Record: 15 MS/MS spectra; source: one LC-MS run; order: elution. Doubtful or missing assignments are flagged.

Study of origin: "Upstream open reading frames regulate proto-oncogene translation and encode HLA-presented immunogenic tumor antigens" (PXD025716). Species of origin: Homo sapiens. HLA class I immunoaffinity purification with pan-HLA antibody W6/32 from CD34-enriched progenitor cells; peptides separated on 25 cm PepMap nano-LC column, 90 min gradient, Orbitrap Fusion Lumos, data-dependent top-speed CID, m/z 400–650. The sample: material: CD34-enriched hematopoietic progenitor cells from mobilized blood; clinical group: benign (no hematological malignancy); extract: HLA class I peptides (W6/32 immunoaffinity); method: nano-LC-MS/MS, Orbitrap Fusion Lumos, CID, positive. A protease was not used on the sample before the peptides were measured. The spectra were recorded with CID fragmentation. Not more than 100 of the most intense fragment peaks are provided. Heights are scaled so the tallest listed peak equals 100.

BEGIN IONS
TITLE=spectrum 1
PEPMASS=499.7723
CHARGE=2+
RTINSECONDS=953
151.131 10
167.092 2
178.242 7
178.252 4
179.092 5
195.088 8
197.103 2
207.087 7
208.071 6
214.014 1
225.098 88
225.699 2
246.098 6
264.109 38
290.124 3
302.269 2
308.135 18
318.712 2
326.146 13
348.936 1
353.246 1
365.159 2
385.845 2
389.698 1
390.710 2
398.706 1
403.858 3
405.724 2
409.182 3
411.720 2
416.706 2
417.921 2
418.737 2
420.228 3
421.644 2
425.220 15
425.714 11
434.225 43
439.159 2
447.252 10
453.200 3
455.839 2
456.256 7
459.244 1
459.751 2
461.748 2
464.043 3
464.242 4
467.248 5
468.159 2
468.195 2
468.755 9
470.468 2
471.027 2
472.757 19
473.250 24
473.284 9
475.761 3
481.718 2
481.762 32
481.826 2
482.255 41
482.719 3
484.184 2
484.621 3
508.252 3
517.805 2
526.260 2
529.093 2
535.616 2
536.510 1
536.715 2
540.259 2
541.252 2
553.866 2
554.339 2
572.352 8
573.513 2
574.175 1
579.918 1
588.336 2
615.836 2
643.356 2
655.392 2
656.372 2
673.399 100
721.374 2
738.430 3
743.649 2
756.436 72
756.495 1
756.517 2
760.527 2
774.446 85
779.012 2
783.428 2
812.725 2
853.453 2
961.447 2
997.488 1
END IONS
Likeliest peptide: SHTTVRNAL - 99%
Formula: C41H71N15O14
Calculated mass: 997.5305 Da
Backbone bonds with an ion: 7 of 8
From protein: DNA-binding protein SATB1 (SATB1, Q01826)
Location: 185-193
Peaks accounted for: 673.399 = y6, 225.098 = b2, 774.446 = y7, 756.436 = y7-H2O, 434.225 = b8++, 308.135 = b3-H2O, 425.220 = b8-H2O++, 326.146 = b3, 425.714 = b8-NH3++, 447.252 = y8-H2O++, 473.284 = y4, 572.352 = y5, 456.256 = y8++, 207.087 = b2-H2O, 508.252 = b5-H2O, 409.182 = b4-H2O, 526.260 = b5, 197.103 = a2, 655.392 = y6-H2O, 656.372 = y6-NH3, 398.706 = b7++, 389.698 = b7-H2O++

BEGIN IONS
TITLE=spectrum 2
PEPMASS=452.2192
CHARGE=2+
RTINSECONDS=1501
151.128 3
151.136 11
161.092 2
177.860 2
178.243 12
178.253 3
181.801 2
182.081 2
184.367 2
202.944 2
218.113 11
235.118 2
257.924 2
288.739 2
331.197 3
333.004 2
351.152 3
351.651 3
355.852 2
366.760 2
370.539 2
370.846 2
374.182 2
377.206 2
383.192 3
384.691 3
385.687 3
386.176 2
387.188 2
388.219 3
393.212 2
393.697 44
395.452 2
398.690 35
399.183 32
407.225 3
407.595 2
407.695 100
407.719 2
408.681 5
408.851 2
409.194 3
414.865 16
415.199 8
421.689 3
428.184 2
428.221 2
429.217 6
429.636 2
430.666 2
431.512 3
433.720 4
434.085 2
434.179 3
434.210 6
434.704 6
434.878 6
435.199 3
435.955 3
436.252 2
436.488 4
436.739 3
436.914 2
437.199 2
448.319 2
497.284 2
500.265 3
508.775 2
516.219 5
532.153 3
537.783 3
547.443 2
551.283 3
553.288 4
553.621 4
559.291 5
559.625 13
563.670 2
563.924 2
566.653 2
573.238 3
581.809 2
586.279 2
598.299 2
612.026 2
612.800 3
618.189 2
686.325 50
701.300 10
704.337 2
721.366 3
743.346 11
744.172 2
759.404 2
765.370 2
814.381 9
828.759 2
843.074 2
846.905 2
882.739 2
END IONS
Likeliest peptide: THNYGIGAA - 99%
Formula: C39H58N12O13
Calculated mass: 902.4246 Da
Backbone bonds with an ion: 6 of 8
From protein: NADH dehydrogenase [ubiquinone] 1 alpha subcomplex subunit 11 (NDUFA11, Q86Y39)
Location: 105-113
Peaks accounted for: 407.695 = b8++, 686.325 = b6, 398.690 = b8-H2O++, 399.183 = b8-NH3++, 218.113 = y3, 743.346 = b7, 814.381 = b8, 516.219 = b4, 573.238 = b5, 331.197 = y4, 388.219 = y5, 551.283 = y6, 161.092 = y2

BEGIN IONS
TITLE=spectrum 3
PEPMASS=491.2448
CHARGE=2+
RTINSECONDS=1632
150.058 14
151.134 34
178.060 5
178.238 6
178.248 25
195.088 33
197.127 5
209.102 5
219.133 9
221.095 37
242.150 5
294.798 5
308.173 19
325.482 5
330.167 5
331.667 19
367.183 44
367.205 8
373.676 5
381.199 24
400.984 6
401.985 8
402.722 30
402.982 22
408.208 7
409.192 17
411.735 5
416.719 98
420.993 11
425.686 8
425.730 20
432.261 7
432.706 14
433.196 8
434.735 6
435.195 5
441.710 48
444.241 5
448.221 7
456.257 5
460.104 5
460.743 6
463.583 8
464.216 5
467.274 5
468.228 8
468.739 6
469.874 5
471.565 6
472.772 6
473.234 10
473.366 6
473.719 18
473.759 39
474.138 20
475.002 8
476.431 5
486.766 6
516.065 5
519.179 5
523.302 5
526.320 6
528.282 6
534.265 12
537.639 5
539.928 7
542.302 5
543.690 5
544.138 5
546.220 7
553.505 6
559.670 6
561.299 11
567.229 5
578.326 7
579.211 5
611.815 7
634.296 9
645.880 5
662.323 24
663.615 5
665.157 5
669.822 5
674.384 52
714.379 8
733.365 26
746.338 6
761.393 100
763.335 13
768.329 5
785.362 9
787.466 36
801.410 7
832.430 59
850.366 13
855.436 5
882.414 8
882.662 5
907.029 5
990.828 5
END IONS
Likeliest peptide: VPAEHQVAM - 99%
Formula: C42H68N12O13S
Calculated mass: 980.4750 Da
Backbone bonds with an ion: 6 of 8
From protein: Nucleolar protein 9 (NOP9, Q86U38)
Location: 465-473
Peaks accounted for: 761.393 = b7, 416.719 = b8++, 832.430 = b8, 441.710 = y8++, 221.095 = y2, 381.199 = b7++, 662.323 = b6, 331.667 = b6++, 150.058 = y1, 432.706 = y8-H2O++, 534.265 = b5, 785.362 = y7, 433.196 = y8-NH3++, 882.414 = y8, 408.208 = b8-NH3++, 448.221 = y4, 768.329 = y7-NH3, 197.127 = b2, 435.195 = PAEH internal

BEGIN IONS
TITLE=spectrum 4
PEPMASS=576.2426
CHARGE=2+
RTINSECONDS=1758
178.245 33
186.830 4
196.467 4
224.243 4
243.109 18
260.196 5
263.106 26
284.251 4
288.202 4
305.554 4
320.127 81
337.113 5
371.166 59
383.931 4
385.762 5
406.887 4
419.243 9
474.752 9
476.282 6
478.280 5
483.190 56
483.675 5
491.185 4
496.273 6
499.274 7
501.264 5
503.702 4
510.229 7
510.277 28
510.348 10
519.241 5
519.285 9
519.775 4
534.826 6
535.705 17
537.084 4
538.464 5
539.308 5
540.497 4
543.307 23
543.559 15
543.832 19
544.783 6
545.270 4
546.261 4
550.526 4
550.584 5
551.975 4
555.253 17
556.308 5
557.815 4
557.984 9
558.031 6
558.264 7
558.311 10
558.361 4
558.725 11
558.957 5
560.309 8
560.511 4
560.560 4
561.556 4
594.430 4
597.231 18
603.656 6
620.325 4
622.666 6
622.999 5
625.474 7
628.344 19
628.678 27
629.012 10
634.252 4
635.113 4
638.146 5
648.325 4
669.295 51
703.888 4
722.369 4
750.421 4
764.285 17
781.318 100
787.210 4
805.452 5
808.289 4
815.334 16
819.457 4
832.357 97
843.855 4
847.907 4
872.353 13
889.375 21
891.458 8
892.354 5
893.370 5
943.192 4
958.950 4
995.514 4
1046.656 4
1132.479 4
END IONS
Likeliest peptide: NQQPSNYGPM[Oxidation] - 99%
Formula: C47H70N14O18S
Calculated mass: 1150.4713 Da
Backbone bonds with an ion: 6 of 9
From protein: Heterogeneous nuclear ribonucleoproteins A2/B1 (HNRNPA2B1, P22626)
Location: 307-316
Peaks accounted for: 781.318 = y7, 832.357 = b7, 320.127 = y3, 371.166 = b3, 483.190 = y4, 669.295 = b6, 263.106 = y2, 889.375 = b8, 597.231 = y5, 243.109 = b2, 555.253 = b5, 764.285 = y7-NH3, 815.334 = b7-NH3, 872.353 = b8-NH3, 892.354 = y8-NH3

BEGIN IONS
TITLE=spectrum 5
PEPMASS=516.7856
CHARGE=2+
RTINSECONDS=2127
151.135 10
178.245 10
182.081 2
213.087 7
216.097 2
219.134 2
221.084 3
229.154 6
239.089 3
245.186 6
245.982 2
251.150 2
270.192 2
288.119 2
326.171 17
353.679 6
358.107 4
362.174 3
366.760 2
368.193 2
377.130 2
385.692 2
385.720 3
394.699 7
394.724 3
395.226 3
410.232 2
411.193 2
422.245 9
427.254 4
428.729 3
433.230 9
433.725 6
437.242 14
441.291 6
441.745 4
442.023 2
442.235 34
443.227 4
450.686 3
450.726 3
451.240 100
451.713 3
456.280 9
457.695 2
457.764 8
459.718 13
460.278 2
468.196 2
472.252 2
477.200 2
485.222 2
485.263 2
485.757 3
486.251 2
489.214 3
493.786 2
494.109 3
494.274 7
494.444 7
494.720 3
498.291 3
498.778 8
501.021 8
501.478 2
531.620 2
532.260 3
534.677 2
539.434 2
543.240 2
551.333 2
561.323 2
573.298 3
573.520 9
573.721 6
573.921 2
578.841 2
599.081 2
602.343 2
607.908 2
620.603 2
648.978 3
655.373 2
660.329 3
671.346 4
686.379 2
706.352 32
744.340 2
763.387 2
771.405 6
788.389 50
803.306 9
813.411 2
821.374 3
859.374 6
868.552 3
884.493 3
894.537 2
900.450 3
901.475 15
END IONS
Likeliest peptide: IRSDTSQIL - 98%
Formula: C43H77N13O16
Calculated mass: 1031.5611 Da
Backbone bonds with an ion: 6 of 8
From protein: Breast carcinoma-amplified sequence 4 (BCAS4, Q8TDM0)
Location: 85-93
Peaks accounted for: 451.240 = b8++, 788.389 = b7, 442.235 = b8-H2O++, 901.475 = b8, 394.699 = b7++, 245.186 = y2, 573.298 = b5, 660.329 = b6, 460.278 = y4, 763.387 = y7, 270.192 = b2, 472.252 = b4, 385.692 = b7-H2O++, 561.323 = y5

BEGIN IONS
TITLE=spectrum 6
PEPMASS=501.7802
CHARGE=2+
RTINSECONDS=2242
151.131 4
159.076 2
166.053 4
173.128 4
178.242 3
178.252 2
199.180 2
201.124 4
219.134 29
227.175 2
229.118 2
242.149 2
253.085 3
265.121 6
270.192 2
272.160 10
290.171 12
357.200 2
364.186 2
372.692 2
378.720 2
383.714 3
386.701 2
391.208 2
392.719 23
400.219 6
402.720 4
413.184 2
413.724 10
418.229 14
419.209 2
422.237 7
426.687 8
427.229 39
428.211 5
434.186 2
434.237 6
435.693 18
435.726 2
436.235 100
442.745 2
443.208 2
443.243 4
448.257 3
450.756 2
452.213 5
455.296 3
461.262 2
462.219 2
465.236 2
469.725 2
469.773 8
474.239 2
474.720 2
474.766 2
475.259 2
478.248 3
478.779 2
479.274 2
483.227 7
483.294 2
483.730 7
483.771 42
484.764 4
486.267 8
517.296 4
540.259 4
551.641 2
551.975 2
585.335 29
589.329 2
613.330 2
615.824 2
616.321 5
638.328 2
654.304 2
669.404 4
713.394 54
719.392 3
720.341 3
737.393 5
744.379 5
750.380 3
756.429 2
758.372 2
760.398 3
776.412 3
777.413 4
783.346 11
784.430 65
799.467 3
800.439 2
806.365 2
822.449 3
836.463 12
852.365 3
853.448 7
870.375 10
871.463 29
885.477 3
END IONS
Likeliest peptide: RLSEVQASL - 99%
Formula: C42H75N13O15
Calculated mass: 1001.5506 Da
Backbone bonds with an ion: 6 of 8
From protein: DnaJ homolog subfamily B member 12 (DNAJB12, Q9NXW2)
Location: 365-373
Peaks accounted for: 436.235 = b8++, 784.430 = b7, 713.394 = b6, 427.229 = b8-H2O++, 585.335 = b5, 871.463 = b8, 219.134 = y2, 392.719 = b7++, 418.229 = y4, 290.171 = y3, 272.160 = y3-H2O, 486.267 = b4, 853.448 = b8-H2O, 400.219 = y4-H2O, 428.211 = EVQA internal, 201.124 = y2-H2O, 517.296 = y5, 383.714 = b7-H2O++, 357.200 = b6++, 270.192 = b2, 229.118 = EV internal, 159.076 = AS internal

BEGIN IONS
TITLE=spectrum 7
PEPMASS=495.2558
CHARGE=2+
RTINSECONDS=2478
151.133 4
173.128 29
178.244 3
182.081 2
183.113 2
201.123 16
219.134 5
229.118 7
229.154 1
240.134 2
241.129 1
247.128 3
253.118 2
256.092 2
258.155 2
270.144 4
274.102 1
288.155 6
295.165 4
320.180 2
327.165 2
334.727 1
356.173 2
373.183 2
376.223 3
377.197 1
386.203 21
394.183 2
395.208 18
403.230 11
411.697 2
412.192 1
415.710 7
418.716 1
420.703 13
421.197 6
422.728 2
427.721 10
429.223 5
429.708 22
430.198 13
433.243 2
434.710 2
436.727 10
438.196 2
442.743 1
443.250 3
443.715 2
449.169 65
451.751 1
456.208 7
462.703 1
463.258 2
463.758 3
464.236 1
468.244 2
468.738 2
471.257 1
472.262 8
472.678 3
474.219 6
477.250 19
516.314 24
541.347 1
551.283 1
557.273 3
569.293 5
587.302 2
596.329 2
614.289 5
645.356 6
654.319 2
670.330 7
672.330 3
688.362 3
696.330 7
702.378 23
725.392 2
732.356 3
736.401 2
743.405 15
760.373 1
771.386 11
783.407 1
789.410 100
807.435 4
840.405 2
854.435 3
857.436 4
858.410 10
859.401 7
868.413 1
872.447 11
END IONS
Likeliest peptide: TRDPSGPFL - 90%
Formula: C44H68N12O14
Calculated mass: 988.4978 Da
Backbone bonds with an ion: 6 of 8
From protein: Selenocysteine-specific elongation factor (EEFSEC, P57772)
Location: 217-225
Peaks accounted for: 429.708 = b8++, 420.703 = b8-H2O++, 858.410 = b8, 421.197 = b8-NH3++, 614.289 = b6, 376.223 = y3, 557.273 = b5, 732.356 = y7, 840.405 = b8-H2O, 373.183 = b3, 356.173 = b7++, 258.155 = b2, 433.243 = y4, 241.129 = b2-NH3
Apparently also in the isolation window: SLSGELREV [z=2] - 201.123 = b2, 247.128 = y2, 288.155 = b3, 403.230 = y3, 474.219 = b5, 516.314 = y4, 587.302 = b6, 645.356 = y5, 702.378 = y6, 743.405 = b7, 789.410 = y7, 872.447 = b8

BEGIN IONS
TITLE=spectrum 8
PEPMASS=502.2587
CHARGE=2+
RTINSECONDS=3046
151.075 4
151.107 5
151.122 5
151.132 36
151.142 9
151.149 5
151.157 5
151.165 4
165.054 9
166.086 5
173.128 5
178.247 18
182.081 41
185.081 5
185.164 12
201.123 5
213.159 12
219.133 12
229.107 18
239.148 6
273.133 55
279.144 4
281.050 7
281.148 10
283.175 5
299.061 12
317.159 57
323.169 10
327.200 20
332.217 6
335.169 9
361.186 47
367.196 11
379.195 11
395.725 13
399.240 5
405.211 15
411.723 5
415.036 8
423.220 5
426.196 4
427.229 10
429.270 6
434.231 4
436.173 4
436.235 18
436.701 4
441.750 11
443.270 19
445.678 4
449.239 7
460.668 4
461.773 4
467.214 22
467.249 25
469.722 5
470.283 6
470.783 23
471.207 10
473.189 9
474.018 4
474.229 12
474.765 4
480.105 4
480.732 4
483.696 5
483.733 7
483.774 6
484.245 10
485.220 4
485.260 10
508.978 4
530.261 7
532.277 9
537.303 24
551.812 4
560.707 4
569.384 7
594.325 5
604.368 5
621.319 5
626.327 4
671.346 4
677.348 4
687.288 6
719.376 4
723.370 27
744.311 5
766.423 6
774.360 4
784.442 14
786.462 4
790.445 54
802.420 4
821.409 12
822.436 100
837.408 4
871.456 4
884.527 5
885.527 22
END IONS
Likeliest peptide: TPQPIGEVY - 99%
Formula: C46H70N10O15
Calculated mass: 1002.5022 Da
Backbone bonds with an ion: 5 of 8
From protein: Calmegin (CLGN, O14967)
Location: 53-61
Peaks accounted for: 822.436 = b8, 182.081 = y1, 723.370 = b7, 537.303 = b5, 467.214 = y4, 323.169 = PQP internal, 281.148 = y2, 594.325 = b6, 677.348 = y6

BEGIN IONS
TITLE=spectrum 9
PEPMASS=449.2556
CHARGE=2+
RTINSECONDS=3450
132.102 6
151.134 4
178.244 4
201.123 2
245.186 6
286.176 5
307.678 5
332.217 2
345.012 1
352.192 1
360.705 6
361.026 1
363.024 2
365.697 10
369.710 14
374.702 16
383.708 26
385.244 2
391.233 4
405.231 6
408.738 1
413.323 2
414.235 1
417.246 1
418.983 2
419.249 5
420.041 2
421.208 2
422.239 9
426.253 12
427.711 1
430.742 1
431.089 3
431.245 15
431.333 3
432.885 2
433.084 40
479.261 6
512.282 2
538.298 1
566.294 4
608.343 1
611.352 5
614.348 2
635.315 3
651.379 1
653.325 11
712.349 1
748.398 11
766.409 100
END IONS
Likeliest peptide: IDHISSLL - 60% or LHDISSLL - 20%
Peaks accounted for under the best match: 766.409 = b7, 383.708 = b7++, 374.702 = b7-H2O++, 653.325 = b6, 748.398 = b7-H2O, 245.186 = y2, 132.102 = y1, 479.261 = b4, 419.249 = y4, 566.294 = b5, 635.315 = b6-H2O, 332.217 = y3, 201.123 = a2, 538.298 = a5, 651.379 = y6-H2O

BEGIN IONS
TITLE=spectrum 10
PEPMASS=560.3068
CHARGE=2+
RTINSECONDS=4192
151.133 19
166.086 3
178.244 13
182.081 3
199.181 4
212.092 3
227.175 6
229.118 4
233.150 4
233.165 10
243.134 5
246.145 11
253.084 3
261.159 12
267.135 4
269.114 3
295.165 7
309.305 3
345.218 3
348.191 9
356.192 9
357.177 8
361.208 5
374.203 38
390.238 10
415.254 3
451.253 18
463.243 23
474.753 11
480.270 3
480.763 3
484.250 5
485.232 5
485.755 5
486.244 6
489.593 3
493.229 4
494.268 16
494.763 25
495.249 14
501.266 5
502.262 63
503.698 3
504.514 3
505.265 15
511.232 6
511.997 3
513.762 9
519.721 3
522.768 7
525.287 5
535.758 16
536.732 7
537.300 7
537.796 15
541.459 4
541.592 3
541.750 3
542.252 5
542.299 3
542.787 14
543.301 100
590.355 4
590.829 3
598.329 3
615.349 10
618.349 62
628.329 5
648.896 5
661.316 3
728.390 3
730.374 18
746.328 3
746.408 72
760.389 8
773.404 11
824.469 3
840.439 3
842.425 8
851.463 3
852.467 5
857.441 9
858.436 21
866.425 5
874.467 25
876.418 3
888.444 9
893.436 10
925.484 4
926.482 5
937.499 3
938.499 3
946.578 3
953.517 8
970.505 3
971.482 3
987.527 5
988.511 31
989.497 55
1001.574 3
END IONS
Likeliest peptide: ILYDLQQNL - 99%
Formula: C51H82N12O16
Calculated mass: 1118.5972 Da
Backbone bonds with an ion: 7 of 8
From protein: Intermediate conductance calcium-activated potassium channel protein 4 (KCNN4, O15554)
Location: 377-385
Peaks accounted for: 746.408 = b6, 502.262 = y4, 618.349 = b5, 989.497 = y8-NH3, 374.203 = y3, 988.511 = b8, 874.467 = b7, 730.374 = y6, 505.265 = b4, 246.145 = y2, 390.238 = b3, 893.436 = y7, 615.349 = y5, 356.192 = y3-H2O, 857.441 = b7-NH3, 357.177 = y3-NH3, 227.175 = b2, 485.232 = y4-NH3, 484.250 = y4-H2O, 199.181 = a2, 229.118 = y2-NH3, 590.355 = a5, 728.390 = b6-H2O, 971.482 = b8-NH3, 970.505 = b8-H2O

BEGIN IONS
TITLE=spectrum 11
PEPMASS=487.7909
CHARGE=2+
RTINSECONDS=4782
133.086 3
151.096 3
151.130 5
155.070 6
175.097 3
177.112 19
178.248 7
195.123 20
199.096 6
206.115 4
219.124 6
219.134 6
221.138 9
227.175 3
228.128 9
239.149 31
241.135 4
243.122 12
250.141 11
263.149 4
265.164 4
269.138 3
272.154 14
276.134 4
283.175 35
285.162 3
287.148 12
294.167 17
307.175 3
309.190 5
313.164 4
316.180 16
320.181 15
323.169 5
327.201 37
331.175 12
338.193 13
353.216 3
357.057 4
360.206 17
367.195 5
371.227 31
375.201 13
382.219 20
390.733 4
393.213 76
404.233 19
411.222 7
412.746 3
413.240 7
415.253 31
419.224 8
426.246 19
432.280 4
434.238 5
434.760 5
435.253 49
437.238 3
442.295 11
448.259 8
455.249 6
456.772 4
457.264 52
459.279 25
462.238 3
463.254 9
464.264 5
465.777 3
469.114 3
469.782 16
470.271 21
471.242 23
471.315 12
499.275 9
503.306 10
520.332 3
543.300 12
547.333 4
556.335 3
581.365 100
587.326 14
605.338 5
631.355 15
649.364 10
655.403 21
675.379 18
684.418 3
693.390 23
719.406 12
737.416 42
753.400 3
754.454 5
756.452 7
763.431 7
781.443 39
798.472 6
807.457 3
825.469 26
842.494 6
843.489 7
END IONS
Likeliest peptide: LLLDTVTSI - 90%
Formula: C44H79N9O15
Calculated mass: 973.5696 Da
Backbone bonds with an ion: 5 of 8
From protein: Microtubule-associated protein 1A (MAP1A, P78559)
Location: 867-875
Peaks accounted for: 825.469 = b8-H2O, 655.403 = b6, 320.181 = y3, 843.489 = b8, 756.452 = b7, 219.134 = y2, 227.175 = b2, 556.335 = b5

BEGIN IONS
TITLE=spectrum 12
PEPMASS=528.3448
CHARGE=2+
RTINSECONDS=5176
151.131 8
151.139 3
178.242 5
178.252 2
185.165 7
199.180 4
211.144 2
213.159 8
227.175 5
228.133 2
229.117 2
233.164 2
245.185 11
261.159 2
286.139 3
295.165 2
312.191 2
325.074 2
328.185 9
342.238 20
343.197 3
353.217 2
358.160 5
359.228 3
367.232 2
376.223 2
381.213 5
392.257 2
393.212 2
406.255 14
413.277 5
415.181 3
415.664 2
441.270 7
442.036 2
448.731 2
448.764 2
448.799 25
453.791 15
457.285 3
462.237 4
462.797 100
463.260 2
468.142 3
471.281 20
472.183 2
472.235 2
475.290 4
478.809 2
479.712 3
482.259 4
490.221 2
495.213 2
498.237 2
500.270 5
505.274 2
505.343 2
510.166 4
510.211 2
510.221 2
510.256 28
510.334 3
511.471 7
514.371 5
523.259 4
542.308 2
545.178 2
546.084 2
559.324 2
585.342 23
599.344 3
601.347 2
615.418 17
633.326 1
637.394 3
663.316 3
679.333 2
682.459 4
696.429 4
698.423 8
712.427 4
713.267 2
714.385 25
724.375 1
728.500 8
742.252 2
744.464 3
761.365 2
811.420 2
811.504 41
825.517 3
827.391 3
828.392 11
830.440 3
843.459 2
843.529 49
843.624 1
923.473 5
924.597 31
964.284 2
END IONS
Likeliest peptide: VLDITRLLL - 99%
Formula: C49H90N12O13
Calculated mass: 1054.6750 Da
Backbone bonds with an ion: 8 of 8
From protein: Inositol hexakisphosphate and diphosphoinositol-pentakisphosphate kinase 1 (PPIP5K1, Q6PFW1)
Location: 444-452
Peaks accounted for: 462.797 = b8++, 843.529 = y7, 811.504 = b7, 615.418 = y5, 453.791 = b8-H2O++, 406.255 = b7++, 245.185 = y2, 328.185 = b3, 698.423 = b6, 213.159 = b2, 728.500 = y6, 441.270 = b4, 185.165 = a2, 413.277 = a4, 514.371 = y4, 227.175 = y2-H2O, 825.517 = y7-H2O, 478.809 = y8++, 229.117 = LD internal

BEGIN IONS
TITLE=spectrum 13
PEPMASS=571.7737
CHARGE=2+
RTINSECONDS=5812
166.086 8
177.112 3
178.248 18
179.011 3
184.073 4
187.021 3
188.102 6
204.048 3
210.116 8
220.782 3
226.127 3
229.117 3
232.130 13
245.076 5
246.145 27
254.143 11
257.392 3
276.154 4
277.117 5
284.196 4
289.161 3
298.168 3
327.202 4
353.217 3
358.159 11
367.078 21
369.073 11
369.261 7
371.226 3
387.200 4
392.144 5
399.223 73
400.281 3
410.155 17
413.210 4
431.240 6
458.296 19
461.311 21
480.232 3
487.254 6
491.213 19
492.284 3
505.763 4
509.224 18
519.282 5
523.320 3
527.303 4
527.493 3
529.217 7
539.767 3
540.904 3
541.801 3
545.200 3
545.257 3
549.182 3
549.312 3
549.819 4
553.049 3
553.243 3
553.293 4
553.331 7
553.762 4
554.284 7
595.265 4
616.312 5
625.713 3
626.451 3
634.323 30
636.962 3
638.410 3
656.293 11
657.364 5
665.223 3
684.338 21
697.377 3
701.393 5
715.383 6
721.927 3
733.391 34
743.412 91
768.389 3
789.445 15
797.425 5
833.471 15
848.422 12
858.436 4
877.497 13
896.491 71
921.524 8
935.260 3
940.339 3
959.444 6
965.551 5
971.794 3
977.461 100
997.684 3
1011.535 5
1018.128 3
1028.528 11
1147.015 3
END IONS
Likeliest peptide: EPFLFVDEF - 99%
Formula: C57H75N9O16
Calculated mass: 1141.5332 Da
Backbone bonds with an ion: 5 of 8
From protein: 1-phosphatidylinositol 4,5-bisphosphate phosphodiesterase gamma-2 (PLCG2, P16885)
Location: 282-290
Peaks accounted for: 977.461 = b8, 733.391 = b6, 634.323 = b5, 491.213 = y4-H2O, 509.224 = y4, 410.155 = y3, 848.422 = b7, 656.293 = y5, 166.086 = y1, 715.383 = b6-H2O, 959.444 = b8-H2O, 487.254 = b4, 392.144 = y3-H2O, 616.312 = b5-H2O, 277.117 = y2-H2O

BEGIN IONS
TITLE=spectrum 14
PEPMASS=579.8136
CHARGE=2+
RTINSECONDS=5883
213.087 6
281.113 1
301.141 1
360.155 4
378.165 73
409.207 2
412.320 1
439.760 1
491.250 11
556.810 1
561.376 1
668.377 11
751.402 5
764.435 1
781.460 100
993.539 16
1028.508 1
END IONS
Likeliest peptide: IPFPNVLPDF - 90%
Formula: C58H83N11O14
Calculated mass: 1157.6121 Da
Backbone bonds with an ion: 4 of 9
From protein: Tensin-3 (TNS3, Q68CZ2)
Location: 1132-1141
Peaks accounted for: 781.460 = b7, 378.165 = y3, 993.539 = b9, 668.377 = b6, 491.250 = y4, 213.087 = PD internal, 360.155 = y3-H2O, 281.113 = y2, 1028.508 = y9-NH3, 764.435 = b7-NH3

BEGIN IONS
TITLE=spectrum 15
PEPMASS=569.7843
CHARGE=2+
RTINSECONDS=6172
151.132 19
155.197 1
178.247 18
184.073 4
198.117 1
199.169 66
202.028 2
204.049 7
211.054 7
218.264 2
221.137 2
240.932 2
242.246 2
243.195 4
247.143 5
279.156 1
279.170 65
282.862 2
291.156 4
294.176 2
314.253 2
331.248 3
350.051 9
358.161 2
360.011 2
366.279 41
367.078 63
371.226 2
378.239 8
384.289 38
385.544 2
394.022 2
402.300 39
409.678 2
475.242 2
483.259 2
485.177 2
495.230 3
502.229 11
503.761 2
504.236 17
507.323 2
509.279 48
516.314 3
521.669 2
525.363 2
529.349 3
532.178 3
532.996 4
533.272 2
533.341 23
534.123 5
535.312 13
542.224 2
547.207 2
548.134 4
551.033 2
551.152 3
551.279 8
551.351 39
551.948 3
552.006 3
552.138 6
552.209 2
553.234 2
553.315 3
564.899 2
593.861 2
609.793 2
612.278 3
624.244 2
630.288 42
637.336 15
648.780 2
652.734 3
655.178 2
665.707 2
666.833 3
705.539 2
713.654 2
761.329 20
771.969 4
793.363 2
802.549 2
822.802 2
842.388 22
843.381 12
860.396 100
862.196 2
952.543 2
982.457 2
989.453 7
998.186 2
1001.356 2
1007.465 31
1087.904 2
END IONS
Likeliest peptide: SLDWQMVFL - 99%
Formula: C54H79N11O14S
Calculated mass: 1137.5529 Da
Backbone bonds with an ion: 5 of 8
From protein: Beta-adrenergic receptor kinase 1 (GRK2, P25098)
Location: 455-463
Peaks accounted for: 860.396 = b7, 279.170 = y2, 509.279 = y4, 630.288 = b5, 1007.465 = b8, 842.388 = b7-H2O, 761.329 = b6, 637.336 = y5, 502.229 = b4, 378.239 = y3, 989.453 = b8-H2O, 612.278 = b5-H2O